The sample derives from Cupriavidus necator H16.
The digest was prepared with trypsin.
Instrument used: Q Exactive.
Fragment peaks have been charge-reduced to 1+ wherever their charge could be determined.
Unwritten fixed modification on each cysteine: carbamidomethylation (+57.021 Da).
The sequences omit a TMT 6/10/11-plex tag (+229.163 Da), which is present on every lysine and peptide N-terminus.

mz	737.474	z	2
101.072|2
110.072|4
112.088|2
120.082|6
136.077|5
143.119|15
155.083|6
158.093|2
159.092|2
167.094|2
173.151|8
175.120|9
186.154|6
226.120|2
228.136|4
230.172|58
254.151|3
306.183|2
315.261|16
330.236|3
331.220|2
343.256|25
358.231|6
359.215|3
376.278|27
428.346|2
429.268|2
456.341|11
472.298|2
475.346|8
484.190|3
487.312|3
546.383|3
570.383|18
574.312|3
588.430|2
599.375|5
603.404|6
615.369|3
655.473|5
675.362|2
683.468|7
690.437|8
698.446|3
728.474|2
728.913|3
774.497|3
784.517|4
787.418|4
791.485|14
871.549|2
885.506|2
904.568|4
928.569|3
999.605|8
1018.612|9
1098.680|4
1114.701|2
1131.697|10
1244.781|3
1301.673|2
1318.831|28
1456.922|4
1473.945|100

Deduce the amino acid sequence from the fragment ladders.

Precursor m/z 737.474, charge 2+, neutral mass 1472.933 Da.

y ladder as read from the C-terminus, with water plus a proton (19.018) as the base:
y1 376.278: +357.260 = K(+229.16)
y2 475.346: +99.068 = V
y3 546.383: +71.037 = A
y4 603.404: +57.021 = G
y5 690.437: +87.033 = S
y6 791.485: +101.048 = T
y7 904.568: +113.083 = L/I
y8 1018.612: +114.044 = N
y9 1131.697: +113.085 = L/I
MH+ - last y ion: 342.24 = L/I with the terminal +229.16

Stepping through the b ions from the N-terminus, beginning from a proton (1.007):
b1 343.256: +342.249 = L/I with the terminal +229.16
b2 456.341: +113.085 = L/I
b3 570.383: +114.042 = N
b4 683.468: +113.085 = L/I
b5 784.517: +101.049 = T
b6 871.549: +87.032 = S
b7 928.569: +57.020 = G
b8 999.605: +71.036 = A
b9 1098.680: +99.075 = V
Difference between MH+ less water and the last b ion: 357.25 = K(+229.16)

It matches IINITSGAVK, which is 1472.933 Da by calculation. The mass differences alone cannot distinguish L from I.

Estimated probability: 0.99
Fragment matches: y1 376.278, y2 475.346, y3 546.383, y4 603.404, y5 690.437, y6 791.485, y7 904.568, y8 1018.612, y9 1131.697, b1 343.256, b2 456.341, b3 570.383, b4 683.468, b5 784.517, b6 871.549, b7 928.569, b8 999.605, b9 1098.680, a1 315.261, a2 428.346, a4 655.473, p-H2O++ 728.474, p 1473.945, internal GAV 228.136, whole tag 230.172